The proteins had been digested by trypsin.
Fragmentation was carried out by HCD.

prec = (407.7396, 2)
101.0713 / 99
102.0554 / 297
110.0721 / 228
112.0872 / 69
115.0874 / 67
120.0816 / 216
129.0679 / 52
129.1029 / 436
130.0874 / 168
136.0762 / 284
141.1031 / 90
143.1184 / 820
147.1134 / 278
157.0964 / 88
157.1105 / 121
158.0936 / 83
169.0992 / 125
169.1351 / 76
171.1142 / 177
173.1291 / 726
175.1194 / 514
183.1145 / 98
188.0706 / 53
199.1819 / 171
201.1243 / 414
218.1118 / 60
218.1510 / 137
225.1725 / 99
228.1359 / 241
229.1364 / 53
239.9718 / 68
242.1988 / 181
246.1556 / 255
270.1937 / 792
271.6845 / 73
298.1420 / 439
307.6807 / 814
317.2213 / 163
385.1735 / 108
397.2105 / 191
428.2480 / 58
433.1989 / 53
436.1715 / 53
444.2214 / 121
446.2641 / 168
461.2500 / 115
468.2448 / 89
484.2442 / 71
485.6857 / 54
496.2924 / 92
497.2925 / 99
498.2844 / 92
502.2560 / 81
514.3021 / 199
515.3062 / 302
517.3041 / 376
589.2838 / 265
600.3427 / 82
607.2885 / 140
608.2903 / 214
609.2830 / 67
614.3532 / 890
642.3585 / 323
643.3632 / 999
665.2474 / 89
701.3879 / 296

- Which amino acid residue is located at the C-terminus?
  Lysine, i.e. K.

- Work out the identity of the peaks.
  - imm(E), 102.0554
- y1-H2O, 129.1029
- y1-NH3, 130.0874
- y1, 147.1134
- a2, 173.1291
- b2-H2O, 183.1145
- b2, 201.1243
- y2, 218.1510
- int PAE, 298.1420
- y6^2+, 307.6807
- y3, 317.2213
- int SPAE, 385.1735
- int PAEV, 397.2105
- y4-H2O, 428.2480
- y4, 446.2641
- int PAEVA, 468.2448
- y5, 517.3041
- y6, 614.3532
- y7, 701.3879

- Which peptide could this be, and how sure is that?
  ISPAEVAK 99%

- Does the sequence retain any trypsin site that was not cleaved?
  Zero.

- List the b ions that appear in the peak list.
  b2.

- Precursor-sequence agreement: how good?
  Calculated m/z: 407.7371; error: +6.2 ppm.